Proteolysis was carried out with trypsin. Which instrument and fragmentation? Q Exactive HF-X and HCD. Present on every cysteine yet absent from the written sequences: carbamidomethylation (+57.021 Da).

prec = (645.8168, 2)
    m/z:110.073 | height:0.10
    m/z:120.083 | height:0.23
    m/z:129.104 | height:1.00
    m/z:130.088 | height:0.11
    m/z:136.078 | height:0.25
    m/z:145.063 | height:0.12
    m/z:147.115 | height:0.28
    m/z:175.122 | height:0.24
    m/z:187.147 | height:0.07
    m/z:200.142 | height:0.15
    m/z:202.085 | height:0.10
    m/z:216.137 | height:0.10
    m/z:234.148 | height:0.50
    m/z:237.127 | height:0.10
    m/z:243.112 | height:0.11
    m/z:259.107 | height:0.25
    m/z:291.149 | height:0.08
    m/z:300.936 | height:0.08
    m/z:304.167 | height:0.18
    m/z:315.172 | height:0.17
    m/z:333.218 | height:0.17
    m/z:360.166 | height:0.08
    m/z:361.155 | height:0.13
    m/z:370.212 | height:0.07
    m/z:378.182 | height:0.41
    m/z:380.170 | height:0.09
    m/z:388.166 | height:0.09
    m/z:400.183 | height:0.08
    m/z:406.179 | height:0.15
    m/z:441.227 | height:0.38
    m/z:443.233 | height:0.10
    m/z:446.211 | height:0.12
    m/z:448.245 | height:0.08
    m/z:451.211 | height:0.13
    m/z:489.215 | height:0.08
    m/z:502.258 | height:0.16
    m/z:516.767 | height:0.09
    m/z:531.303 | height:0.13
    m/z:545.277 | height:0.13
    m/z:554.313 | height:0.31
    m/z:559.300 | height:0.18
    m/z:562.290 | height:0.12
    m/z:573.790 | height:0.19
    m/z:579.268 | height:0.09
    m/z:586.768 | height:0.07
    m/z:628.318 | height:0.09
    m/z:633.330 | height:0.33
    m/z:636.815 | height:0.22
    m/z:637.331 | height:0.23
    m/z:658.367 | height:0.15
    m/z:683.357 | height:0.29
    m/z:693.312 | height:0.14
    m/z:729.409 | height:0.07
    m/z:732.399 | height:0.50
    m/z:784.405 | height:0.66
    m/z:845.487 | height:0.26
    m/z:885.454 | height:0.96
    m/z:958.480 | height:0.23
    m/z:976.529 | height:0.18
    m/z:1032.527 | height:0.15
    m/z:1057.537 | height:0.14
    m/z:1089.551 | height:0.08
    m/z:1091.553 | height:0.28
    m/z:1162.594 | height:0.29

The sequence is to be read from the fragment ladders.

Precursor (2+) at m/z 645.8168: neutral mass 1289.619 Da.

y series | from C-terminus | start H2O + H+ (19.018):
y1 175.122: +156.104 = R
y2 304.167: +129.045 = E
y3 441.227: +137.060 = H
y4 554.313: +113.086 = L/I
y5 683.357: +129.044 = E
y6 784.405: +101.048 = T
y7 885.454: +101.049 = T
y8 1032.527: +147.073 = F
y9 1089.551: +57.024 = G
Intact peptide (MH+) less the final y ion: 201.08 = a mass that would fit N + S

With a proton (1.007) as the starting point, the b ladder from the N-terminus reads:
b2 145.063: +144.056 = a mass that would fit G + S
b3 202.085: +57.022 = G
b4 259.107: +57.022 = G
b5 406.179: +147.072 = F

These steps get as far as {144.056}GGFTTELHER, leaving the gaps open. Mass does not tell L from I, so L stands for either.

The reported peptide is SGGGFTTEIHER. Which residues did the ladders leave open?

The gap of 144.056 is SG, calculated 144.053.
Its calculated mass is 1289.600 Da, and the precursor gives 1289.619.

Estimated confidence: confident
Labelled peaks: {"175.122": "y1", "304.167": "y2", "441.227": "y3", "554.313": "y4", "683.357": "y5", "784.405": "y6", "885.454": "y7", "443.233": "y7 2+", "1032.527": "y8", "516.767": "y8 2+", "1089.551": "y9", "545.277": "y9 2+", "573.790": "y10 2+", "145.063": "b2", "202.085": "b3", "259.107": "b4", "406.179": "b5", "388.166": "b5-H2O", "489.215": "b6-H2O", "378.182": "a5", "636.815": "precursor-H2O 2+", "110.073": "Imm-H", "120.083": "Imm-F"}
Likely co-fragmented peptide: KADMIVANDVSK (2+, m/z 645.85): y1 147.115, b2 200.142, y2 234.148, b3 315.172, y3 333.218, b4 446.211, y4 448.245, b5 559.300, y5 562.290, y6 633.330, b6 658.367, b7 729.409, y7 732.399, y8 845.487, b9 958.480, y9 976.529, y10 1091.553, y11 1162.594